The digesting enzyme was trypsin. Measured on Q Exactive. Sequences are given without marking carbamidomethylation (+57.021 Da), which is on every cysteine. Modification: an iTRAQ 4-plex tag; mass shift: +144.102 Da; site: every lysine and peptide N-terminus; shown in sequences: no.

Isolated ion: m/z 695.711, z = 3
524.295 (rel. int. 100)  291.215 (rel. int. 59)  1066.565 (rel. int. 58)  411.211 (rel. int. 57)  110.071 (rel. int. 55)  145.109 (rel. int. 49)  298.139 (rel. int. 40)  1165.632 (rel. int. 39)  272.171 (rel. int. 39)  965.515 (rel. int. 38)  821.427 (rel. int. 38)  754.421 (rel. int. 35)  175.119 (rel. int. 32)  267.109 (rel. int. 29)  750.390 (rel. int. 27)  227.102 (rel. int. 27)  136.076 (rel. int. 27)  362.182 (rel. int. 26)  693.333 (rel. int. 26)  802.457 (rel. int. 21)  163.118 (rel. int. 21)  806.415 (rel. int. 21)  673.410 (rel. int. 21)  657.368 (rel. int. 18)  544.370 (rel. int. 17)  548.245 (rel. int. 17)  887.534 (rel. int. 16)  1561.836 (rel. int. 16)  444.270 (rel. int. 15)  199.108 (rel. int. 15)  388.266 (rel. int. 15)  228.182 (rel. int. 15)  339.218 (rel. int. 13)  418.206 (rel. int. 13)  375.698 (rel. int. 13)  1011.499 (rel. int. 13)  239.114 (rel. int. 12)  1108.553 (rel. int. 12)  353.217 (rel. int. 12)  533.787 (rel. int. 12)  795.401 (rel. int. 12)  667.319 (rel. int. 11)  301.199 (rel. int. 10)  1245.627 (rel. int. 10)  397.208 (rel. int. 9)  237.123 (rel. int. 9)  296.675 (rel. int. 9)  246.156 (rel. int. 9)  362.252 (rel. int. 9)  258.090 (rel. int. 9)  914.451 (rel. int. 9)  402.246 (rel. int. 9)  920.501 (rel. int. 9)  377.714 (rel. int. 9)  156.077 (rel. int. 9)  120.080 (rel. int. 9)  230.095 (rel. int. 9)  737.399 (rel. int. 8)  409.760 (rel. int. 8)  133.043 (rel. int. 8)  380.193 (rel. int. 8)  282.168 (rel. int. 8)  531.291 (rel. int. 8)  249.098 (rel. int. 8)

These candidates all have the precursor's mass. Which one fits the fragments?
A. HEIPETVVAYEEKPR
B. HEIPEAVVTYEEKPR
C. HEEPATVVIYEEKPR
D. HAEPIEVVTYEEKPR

B

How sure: firm, 99%
Peaks accounted for:
y1 175.119
y2 272.171
y3 544.370
y4 673.410
y5 802.457
y6 965.515
y7 1066.565
y7^2 533.787
y8 1165.632
y12 1561.836
b1 282.168
b2 411.211
b3 524.295
b5 750.390
b5^2 375.698
b6 821.427
b7 920.501
PE-28 internal 199.108
PE internal 227.102
PEA internal 298.139
PEAV internal 397.208
EK internal 402.246
EEK internal 531.291
immonium H 110.071
immonium Y 136.076
tag ion 145.109